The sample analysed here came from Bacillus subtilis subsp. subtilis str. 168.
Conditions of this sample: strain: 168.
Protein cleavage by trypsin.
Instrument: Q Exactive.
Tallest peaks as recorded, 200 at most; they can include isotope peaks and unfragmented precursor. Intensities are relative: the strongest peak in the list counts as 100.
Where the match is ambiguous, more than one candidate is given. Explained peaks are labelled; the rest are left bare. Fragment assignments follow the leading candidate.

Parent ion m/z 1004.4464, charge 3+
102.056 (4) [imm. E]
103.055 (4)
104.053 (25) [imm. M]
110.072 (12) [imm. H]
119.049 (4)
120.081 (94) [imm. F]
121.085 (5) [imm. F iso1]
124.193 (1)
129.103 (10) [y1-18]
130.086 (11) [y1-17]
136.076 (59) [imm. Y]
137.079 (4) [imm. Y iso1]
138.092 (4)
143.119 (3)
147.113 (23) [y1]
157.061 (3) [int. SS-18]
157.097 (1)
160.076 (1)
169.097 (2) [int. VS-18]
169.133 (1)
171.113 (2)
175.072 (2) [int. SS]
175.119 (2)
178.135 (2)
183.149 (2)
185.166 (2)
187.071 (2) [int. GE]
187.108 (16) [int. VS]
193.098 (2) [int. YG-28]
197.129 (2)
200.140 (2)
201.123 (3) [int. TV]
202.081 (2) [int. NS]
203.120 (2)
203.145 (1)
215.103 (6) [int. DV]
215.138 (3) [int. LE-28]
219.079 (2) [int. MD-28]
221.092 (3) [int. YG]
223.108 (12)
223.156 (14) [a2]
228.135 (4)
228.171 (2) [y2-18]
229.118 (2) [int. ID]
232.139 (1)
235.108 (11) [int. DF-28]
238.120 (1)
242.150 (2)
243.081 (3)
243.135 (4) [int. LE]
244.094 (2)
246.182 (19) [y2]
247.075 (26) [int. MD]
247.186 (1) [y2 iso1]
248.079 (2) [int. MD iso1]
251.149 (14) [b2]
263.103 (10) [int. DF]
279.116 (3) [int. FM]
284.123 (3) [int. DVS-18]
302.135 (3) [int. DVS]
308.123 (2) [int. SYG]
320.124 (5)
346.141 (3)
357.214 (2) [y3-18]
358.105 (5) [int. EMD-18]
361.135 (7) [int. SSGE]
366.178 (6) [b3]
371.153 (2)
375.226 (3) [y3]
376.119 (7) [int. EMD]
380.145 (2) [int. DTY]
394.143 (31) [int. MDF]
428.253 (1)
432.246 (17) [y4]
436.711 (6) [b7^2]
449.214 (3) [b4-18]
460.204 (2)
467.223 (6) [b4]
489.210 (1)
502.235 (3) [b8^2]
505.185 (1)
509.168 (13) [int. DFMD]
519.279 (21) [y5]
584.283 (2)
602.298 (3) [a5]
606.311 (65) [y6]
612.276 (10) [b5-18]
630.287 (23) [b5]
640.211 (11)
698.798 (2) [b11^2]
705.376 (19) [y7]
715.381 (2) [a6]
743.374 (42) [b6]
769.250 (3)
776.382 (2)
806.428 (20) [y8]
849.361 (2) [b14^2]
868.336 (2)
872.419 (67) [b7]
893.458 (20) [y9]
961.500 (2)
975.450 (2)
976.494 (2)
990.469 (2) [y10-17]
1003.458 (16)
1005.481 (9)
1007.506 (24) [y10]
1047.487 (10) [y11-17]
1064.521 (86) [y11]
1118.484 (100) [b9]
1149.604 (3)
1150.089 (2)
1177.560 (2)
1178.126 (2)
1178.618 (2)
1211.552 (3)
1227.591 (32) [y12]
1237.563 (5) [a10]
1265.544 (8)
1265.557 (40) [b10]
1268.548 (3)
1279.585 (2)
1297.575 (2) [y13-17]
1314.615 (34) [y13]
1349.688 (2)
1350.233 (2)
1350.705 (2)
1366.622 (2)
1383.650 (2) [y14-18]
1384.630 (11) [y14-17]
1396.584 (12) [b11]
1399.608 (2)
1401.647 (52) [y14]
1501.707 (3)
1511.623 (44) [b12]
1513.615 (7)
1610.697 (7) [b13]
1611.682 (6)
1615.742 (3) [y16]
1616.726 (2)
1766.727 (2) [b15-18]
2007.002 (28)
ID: HIDTYLEMDFMDVSSYGNSTVSSGEVK, probability 0.99
Molecular formula: C129H195N31O48S2; Calculated monoisotopic mass: 3010.3212 Da; Mass error: -1.3 ppm; Explained intensity: 86%; Backbone bonds with an ion: 25 of 26; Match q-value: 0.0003; Protein match: Hypoxanthine-guanine phosphoribosyltransferase (hprT, P37472); Location: 55-81; Species: Bacillus subtilis; Stretches of unproven order: H1-I2